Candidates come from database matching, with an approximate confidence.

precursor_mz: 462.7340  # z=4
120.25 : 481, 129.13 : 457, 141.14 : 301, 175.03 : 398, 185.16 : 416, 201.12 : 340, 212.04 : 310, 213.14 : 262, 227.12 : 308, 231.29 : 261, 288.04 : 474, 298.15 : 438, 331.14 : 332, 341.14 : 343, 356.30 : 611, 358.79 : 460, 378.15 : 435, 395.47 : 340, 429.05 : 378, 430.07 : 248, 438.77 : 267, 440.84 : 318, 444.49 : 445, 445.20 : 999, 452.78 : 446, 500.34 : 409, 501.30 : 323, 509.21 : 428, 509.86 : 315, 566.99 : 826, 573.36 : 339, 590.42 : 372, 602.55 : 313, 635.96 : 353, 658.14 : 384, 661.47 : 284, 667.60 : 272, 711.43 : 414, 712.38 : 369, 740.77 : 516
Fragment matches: 175.03 is y1 +R; 231.29 is y4^2+ +ASK; 590.42 is y5 +E; 661.47 is y6 +A; 452.78 is y8^2+ +DK; 509.21 is y9^2+ +L; 566.99 is y10^2+ +D; 602.55 is y11^2+ +A; 445.20 is y12^3+ +E; 740.77 is y13^2+ +F; 298.15 is b3 +APE; 141.14 is a2; 120.25 is imm F
Likeliest peptide: APEAFEADLDKAEASKR, probability 0.99
Mods: none | Elemental formula: C79H126N22O29 | Calculated monoisotopic mass: 1846.9061 Da | Matched intensity: 38% | Organism: Methylorubrum extorquens

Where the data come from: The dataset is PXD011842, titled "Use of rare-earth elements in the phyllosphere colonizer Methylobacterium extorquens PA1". Taxon: Methylorubrum extorquens PA1. Experimental condition: strain: PA1; material: bacterial cells. Protease for the digest: trypsin. Mass spectrometer: Orbitrap Fusion. Fragmentation method: HCD. Low-resolution MS/MS; allow 0.5 m/z on fragment masses.